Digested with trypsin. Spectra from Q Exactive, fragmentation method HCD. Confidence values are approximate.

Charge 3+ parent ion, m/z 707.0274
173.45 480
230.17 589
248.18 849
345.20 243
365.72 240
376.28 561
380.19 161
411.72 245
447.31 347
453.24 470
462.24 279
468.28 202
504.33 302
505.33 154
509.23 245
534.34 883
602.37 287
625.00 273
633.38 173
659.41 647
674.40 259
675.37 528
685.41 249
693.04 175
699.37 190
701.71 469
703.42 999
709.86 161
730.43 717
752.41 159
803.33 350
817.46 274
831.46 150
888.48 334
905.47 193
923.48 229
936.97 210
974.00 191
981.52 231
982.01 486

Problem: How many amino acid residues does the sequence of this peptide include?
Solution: Peptide length = 15 residues.

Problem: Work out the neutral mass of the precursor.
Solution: It is 2118.060 Da, since (m/z − 1.00728) × 3 gives that value.

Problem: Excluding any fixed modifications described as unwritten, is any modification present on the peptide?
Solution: Yes (a TMT 6/10/11-plex tag on the N-terminus, dioxidation on W12 and a TMT 6/10/11-plex tag on K15).

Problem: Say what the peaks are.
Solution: 376.28 -> y1 +K[TMT6plex], 447.31 -> y2 +A, 534.34 -> y3 +S, 752.41 -> y4 +W[Dioxidation], 468.28 -> b2 +[TMT6plex]-HT, 411.72 -> b6^2+, 923.48 -> b7 +T, 462.24 -> b7^2+, 905.47 -> b7-H2O, 453.24 -> b7-H2O^2+, 230.17 -> intact tag

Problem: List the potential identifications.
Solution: [TMT6plex]-HTPEGATLESDW[Dioxidation]SAK[TMT6plex]
Chance of being right: 0.90
Alternatives: none